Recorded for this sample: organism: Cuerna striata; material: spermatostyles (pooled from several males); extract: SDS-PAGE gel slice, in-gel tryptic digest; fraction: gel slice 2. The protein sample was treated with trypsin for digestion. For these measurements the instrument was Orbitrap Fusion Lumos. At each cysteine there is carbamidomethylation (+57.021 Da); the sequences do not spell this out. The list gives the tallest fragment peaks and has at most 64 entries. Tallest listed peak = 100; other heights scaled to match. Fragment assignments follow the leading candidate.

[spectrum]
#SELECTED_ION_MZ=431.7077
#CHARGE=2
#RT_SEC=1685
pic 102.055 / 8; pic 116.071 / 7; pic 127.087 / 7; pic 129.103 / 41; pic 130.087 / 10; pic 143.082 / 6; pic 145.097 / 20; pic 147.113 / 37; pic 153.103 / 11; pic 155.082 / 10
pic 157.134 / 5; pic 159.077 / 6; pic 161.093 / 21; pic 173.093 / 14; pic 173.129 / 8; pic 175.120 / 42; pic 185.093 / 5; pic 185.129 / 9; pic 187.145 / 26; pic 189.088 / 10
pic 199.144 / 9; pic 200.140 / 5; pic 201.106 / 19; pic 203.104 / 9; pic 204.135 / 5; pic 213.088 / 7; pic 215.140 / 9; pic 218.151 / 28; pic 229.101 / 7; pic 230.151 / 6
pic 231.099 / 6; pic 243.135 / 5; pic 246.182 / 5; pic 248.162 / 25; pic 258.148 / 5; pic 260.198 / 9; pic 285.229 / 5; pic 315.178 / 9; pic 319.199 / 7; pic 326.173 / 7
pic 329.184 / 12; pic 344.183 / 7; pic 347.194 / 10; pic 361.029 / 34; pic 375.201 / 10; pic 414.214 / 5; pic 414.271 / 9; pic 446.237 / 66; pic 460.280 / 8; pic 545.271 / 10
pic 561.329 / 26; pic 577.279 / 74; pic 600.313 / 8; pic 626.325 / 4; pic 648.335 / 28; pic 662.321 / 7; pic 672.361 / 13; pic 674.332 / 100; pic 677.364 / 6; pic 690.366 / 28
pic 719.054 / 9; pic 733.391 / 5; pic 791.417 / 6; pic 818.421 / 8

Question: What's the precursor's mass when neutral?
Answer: Computed: 861.401 Da. Method: (m/z − 1.00728) × 2.

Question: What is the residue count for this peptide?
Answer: A total of 8 residues.

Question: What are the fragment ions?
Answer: 175.120 y(1) +R; 375.201 y(3) +AE; 446.237 y(4) +A; 577.279 y(5) +M; 674.332 y(6) +P; 189.088 b(2) +TS; 161.093 a(2); 258.148 a(3); 102.055 immonium E

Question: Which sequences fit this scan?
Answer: TSPMAAER
Certainty: very strong, 99%
Probable second peptide in the scan: ATETLEAK (2+), giving 147.113 y(1); 173.093 b(2); 218.151 y(2); 347.194 y(3); 460.280 y(4); 561.329 y(5); 690.366 y(6); 791.417 y(7)